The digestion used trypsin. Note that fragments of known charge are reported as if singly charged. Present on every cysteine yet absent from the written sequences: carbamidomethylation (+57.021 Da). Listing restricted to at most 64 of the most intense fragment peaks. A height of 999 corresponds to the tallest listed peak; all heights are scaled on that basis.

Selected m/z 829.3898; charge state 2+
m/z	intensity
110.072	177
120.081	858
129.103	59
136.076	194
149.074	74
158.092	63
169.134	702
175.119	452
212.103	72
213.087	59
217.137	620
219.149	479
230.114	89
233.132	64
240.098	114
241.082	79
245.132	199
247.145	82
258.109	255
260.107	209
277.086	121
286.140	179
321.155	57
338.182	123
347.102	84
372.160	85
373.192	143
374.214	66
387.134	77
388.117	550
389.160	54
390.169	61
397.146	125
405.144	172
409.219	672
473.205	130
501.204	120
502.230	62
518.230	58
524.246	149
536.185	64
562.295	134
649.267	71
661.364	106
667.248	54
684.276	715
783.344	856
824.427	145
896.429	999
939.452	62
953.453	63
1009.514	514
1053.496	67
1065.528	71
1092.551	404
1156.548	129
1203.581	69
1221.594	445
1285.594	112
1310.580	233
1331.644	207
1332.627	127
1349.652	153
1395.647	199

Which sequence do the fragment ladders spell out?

Given a precursor m/z of 829.3898 and a charge of 2+, the neutral mass equals 1656.765 Da.

Starting from water plus a proton (19.018), the y series reads from the C-terminus:
y1 175.119: +156.101 = R
y2 338.182: +163.063 = Y
y3 409.219: +71.037 = A
y4 524.246: +115.027 = D
y5 684.276: +160.030 = C(+57.02)
y6 783.344: +99.068 = V
y7 896.429: +113.085 = L/I
y8 1009.514: +113.085 = L/I
y9 1156.548: +147.034 = M(+15.99)
y10 1285.594: +129.046 = E
Going from the last y ion to the whole peptide (MH+): 372.18 = maybe W + W

b series | from N-terminus | start H+ (1.007):
b2 245.132: +244.125 = a gap that may be F + P, or L/I + M (this step gives no order)
b3 373.192: +128.060 = Q
b4 502.230: +129.038 = E
b5 649.267: +147.037 = M(+15.99)

Together the steps give <gap 244.125>QEM[Oxidation]LLVCDAYR, with each open stretch written as its mass. L is written for L/I.

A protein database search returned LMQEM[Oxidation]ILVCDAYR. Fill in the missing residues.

LM accounts for the 244.125 gap (calc. 244.125).
The peptide's calculated mass is 1656.767 Da.

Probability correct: 0.99
Explained peaks: 896.429 [y7], 783.344 [y6], 684.276 [y5], 409.219 [y3], 217.137 [a2], 1009.514 [y8], 175.119 [y1], 1221.594 [y10-CH4SO], 1092.551 [y9-CH4SO], 258.109 [int. QE], 260.107 [int. MQ], 245.132 [b2], 1395.647 [y11-H2O], 136.076 [Imm-Y], 405.144 [int. QEM[Oxidation]], 1349.652 [y11-CH4SO], 524.246 [y4], 373.192 [b3], 1156.548 [y9], 338.182 [y2], 277.086 [int. EM[Oxidation]], 240.098 [int. QE-H2O], 1285.594 [y10], 230.114 [int. QE-CO], 372.160 [int. EM[Oxidation]I-H2O], 347.102 [int. CDA], 387.134 [int. QEM[Oxidation]-H2O], 649.267 [b5], 536.185 [int. MQEM[Oxidation]], 158.092 [y1-NH3], 502.230 [b4], 390.169 [int. EM[Oxidation]I], 518.230 [int. QEM[Oxidation]I], 321.155 [y2-NH3], 667.248 [y5-NH3]